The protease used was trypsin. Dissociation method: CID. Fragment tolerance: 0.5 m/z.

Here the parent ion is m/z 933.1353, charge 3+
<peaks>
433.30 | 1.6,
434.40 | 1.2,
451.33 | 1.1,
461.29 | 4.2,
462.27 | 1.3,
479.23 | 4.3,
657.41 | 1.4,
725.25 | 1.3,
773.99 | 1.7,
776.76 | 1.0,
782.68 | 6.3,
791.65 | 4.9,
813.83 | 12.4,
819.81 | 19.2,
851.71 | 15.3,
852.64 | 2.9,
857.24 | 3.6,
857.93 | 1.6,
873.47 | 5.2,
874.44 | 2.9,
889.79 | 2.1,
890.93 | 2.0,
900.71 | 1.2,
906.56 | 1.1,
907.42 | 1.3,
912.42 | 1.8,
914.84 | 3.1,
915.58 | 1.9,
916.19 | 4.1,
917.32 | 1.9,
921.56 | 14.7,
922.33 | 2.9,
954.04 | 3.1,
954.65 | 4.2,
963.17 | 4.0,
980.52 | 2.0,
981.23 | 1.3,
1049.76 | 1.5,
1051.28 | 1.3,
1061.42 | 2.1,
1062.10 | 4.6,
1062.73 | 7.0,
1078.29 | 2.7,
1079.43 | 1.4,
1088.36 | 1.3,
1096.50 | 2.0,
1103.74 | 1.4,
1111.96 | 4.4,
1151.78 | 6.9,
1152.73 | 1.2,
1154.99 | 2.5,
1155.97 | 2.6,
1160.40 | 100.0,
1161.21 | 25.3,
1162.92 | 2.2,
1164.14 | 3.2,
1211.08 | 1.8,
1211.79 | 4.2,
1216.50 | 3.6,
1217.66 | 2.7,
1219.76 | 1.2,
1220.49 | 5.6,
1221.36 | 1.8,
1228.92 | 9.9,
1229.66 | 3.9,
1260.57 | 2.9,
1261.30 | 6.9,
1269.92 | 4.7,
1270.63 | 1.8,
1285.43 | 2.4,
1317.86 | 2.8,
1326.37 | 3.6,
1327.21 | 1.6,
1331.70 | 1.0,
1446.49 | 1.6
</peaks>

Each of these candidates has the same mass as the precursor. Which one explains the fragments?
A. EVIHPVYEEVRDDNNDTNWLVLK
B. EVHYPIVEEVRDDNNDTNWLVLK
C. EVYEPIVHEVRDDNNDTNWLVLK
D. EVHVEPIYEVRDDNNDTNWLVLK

A fits best.

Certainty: 0.99
Matched peaks:
mz,ion
461.29,b4-H2O
462.27,b4-H2O isotope
479.23,b4
791.65,b13++
819.81,y20+++
851.71,y14++
873.47,y7
874.44,y7 isotope
916.19,y15++
963.17,b16++
1160.40,y19++
1216.50,y10
1217.66,y10 isotope
1228.92,y20++
1285.43,y21++